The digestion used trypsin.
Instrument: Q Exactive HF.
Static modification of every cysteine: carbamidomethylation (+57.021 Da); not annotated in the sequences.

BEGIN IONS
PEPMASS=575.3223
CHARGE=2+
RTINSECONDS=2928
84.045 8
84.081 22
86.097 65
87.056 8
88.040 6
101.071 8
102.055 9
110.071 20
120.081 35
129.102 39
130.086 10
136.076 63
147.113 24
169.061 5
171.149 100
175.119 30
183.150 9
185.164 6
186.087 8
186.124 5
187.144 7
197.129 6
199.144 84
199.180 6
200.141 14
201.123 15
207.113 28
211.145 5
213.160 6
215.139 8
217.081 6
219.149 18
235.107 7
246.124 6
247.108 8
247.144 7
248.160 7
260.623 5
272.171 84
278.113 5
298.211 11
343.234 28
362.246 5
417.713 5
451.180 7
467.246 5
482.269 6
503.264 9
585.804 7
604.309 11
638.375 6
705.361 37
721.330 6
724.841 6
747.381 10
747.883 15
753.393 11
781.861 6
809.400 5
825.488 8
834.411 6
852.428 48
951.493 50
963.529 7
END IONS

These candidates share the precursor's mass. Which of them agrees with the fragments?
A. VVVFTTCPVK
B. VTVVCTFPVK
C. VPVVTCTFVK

Pick A, VVVFTTCPVK. Number of matched b and y ions: 9 for A, 3 for B and 2 for C.

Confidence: confident, 99%
Peak identities:
mz,ion
84.081,Imm-K-NH3
120.081,Imm-F
129.102,y1-H2O
130.086,y1-NH3
147.113,y1
171.149,a2
197.129,internal PV
199.144,b2
219.149,internal VF-CO
247.144,internal VF
298.211,b3
343.234,y3
417.713,y7-H2O²⁺
467.246,y8-H2O²⁺
503.264,y4
604.309,y5
705.361,y6
834.411,y7-H2O
852.428,y7
951.493,y8